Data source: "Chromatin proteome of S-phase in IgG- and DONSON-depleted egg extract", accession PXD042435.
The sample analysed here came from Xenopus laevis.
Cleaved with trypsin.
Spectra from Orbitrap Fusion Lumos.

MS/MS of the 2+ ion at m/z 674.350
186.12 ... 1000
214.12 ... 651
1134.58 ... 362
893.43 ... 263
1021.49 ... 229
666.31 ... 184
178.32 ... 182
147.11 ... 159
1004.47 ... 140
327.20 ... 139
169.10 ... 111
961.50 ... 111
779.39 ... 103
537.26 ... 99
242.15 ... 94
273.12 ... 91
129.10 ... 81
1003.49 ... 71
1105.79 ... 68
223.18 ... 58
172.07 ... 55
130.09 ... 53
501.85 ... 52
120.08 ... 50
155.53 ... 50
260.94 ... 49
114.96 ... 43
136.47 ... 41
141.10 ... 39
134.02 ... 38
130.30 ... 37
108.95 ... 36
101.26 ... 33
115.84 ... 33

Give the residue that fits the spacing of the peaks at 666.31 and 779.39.
Observed 113.08, residue mass 113.08, matched to leucine or isoleucine (L/I).

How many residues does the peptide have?
Residues: 11.

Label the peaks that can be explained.
186.12 a2; 214.12 b2; 1134.58 y9; 893.43 y7; 1021.49 y8; 666.31 y5; 147.11 y1; 1004.47 y8-NH3; 327.20 b3; 779.39 y6; 537.26 y4; 242.15 internal LQ; 129.10 y1-H2O; 1003.49 y8-H2O; 130.09 y1-NH3; 120.08 imm. F

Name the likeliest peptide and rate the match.
NVLQNLENFEK
Probability: 99%

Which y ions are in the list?
y1, y4, y5, y6, y7, y8 and y9.

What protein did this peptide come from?
Mdm2-binding protein (mtbp, Q6NRW0), residues 524 to 534 (not unique: other genes encoding it, 2).